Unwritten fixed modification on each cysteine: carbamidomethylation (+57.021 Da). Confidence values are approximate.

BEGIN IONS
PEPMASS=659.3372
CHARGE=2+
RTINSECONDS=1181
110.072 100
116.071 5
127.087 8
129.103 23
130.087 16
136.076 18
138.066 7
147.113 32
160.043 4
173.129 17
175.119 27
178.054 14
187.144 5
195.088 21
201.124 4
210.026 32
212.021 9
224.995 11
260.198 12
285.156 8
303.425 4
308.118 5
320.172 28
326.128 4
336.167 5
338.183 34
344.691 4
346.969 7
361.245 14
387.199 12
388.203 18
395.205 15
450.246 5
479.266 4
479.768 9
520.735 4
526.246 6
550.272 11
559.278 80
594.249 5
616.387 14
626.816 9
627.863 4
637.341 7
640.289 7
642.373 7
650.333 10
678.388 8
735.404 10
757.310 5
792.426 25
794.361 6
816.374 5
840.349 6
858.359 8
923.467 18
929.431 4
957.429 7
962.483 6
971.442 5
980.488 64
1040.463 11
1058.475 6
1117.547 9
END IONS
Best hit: SLHGMGGPGYTIK
Certainty: 0.99
Modified residues: none
Theoretical neutral mass: 1316.6547 Da
Precursor error: +3.9 ppm
Share of listed intensity explained: 71%
Precursor neutral mass: 1316.660 Da
Order not fixed by the main ion series: S1-L2, P8-G9
What each peak is:
110.07 → H immonium
559.28 → y11^2+
980.49 → y10
338.18 → b3
147.11 → y1
320.17 → b3-H2O
792.43 → y8
129.10 → y1-H2O
195.09 → int HG
136.08 → Y immonium
388.20 → y8-NH3^2+
923.47 → y9
173.13 → a2
130.09 → y1-NH3
395.21 → b4
361.25 → y3
260.20 → y2
1040.46 → b11-H2O
550.27 → y11-H2O^2+
650.33 → precursor-H2O^2+
735.40 → y7
1117.55 → y11
678.39 → y6
957.43 → b10
640.29 → b7
794.36 → b9
526.25 → b5
962.48 → y10-H2O
1058.48 → b11
929.43 → a10
326.13 → int HGM
201.12 → b2
520.74 → b11-H2O^2+

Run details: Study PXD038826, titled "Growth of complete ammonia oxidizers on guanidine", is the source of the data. The sample was taken from Candidatus Nitrospira inopinata. Proteins were cut into peptides with trypsin. Setup: Q Exactive HF, HCD.